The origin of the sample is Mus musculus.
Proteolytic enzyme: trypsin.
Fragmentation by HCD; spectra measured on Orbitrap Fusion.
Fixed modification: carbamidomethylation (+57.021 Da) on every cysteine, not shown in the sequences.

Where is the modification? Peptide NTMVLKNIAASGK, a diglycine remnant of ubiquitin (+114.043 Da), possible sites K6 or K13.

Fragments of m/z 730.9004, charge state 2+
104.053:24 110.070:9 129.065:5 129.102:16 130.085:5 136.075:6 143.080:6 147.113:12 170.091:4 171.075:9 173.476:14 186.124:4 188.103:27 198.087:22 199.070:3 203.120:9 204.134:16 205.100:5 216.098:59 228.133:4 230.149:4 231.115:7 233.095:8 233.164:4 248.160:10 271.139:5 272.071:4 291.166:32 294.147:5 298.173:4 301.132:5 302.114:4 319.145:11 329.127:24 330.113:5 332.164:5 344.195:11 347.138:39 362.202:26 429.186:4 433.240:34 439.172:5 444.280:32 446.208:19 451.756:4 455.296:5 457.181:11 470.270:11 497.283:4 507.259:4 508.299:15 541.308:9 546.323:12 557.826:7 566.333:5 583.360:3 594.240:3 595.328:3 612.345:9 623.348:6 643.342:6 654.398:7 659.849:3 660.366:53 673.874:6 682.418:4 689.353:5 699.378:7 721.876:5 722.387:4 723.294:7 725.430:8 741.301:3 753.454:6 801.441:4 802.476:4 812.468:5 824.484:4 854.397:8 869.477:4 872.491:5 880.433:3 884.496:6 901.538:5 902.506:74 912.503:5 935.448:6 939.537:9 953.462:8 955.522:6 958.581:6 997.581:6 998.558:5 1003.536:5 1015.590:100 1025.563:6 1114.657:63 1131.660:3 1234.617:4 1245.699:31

With the modification at K6, the peptide reads NTMVLK[GG]NIAASGK. K6 fits y3 at 291.166, y4 at 362.202 and y5 at 433.240; the alternative, K13, fails to.

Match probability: 99%
Fragment assignments:
1015.590: y9
902.506: y8
1114.657: y10
216.098: b2
660.366: y7
347.138: b3
433.240: y5
291.166: y3
1245.699: y11
188.103: a2
362.202: y4
329.127: b3-18
104.053: M immonium
198.087: b2-18
446.208: b4
129.102: y1-18
204.134: y2
508.299: y9(2+)
546.323: y6
147.113: y1
470.270: int LK[GG]N
319.145: a3
344.195: y4-18
203.120: int MV-28
541.308: int K[GG]NIA
233.095: int TM
231.115: int MV
557.826: y10(2+)
997.581: y9-18
884.496: y8-18
643.342: y7-17
143.080: int AA
673.874: y12(2+)
623.348: y11(2+)
455.296: int VLK[GG]
205.100: int TM-28
998.558: y9-17
332.164: int TMV
330.113: b3-17
130.085: y1-17
451.756: y8(2+)
186.124: y2-18
228.133: int NI
722.387: parent-17(2+)
199.070: b2-17
583.360: int LK[GG]NI